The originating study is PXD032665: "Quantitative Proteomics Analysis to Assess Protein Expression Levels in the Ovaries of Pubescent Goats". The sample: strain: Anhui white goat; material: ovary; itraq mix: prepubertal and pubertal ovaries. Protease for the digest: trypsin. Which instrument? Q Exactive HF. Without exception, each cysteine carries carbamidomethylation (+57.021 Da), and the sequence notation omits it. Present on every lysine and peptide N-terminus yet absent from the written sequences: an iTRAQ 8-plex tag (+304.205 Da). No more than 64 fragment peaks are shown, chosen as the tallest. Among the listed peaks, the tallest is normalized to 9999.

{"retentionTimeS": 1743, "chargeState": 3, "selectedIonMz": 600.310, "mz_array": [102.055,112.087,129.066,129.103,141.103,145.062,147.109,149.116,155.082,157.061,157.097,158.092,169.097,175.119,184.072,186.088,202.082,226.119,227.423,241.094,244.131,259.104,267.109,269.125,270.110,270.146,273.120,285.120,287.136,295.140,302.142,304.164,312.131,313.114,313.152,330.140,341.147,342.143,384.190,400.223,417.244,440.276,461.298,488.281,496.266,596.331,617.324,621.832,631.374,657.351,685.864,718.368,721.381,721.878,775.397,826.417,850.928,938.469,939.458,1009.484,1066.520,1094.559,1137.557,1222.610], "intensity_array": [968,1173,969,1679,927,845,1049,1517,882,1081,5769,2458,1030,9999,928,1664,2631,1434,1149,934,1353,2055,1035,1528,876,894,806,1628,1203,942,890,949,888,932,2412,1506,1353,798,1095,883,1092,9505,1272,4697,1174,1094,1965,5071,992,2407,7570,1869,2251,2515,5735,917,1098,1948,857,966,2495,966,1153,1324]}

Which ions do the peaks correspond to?
y1 175.119; y2 304.164; y3 417.244; y4 488.281; y5 617.324; y6 718.368; y7 775.397; y8 938.469; y9 1009.484; y10 1066.520; y11 1137.557; b2 461.298; y1-NH3 158.092; y2-NH3 287.136; y3-NH3 400.223; int GSN-H2O 241.094; int GSN 259.104; int SNA 273.120; int GSNA 330.140; imm(E) 102.055; imm(R-NH3) 112.087

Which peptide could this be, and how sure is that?
VGSNAGAYGTEALER (confidence 99%)

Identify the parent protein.
II alpha globin (HBAII, C6ZP52), residues 18 to 32.

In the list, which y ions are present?
y1, y2, y3, y4, y5, y6, y7, y8, y9, y10 and y11.